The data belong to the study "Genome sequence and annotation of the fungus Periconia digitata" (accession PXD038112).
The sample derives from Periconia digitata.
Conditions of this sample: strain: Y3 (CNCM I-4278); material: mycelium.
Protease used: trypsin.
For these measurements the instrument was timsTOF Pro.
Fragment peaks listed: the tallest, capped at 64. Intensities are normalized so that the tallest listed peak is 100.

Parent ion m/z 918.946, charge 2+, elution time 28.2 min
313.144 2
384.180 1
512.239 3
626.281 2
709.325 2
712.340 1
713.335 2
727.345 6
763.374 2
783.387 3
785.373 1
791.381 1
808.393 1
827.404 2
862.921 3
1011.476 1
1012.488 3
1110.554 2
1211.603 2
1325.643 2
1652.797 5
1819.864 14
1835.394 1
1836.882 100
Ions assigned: y6 (712.340); y7 (783.387); y9 (1011.476); y10 (1110.554); y11 (1211.603); y12 (1325.643); y15++ (791.381); y16 (1652.797); b4 (313.144); b5 (384.180); b6 (512.239); b7 (626.281); b8-H2O (709.325); b9-H2O (808.393); precursor (1836.882)
Peptide: [Acetyl]-AAAGAQNTVDIAMAHEPK
Match probability: 90%
Close rivals: -
Modified residues: acetylation on the N-terminus | Molecular formula: C77H125N23O27S | Monoisotopic mass: 1835.8836 Da | Cleavages seen: 10 of 17 | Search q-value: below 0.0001 | Protein: Uncharacterized protein (PDIGIT_LOCUS1838, A0A9W4U3Y3) | Position in protein: 2-19 | Measured neutral mass: 1835.877 Da | Residues whose order the peaks leave open: A1-A2, D10-I11, M13-K18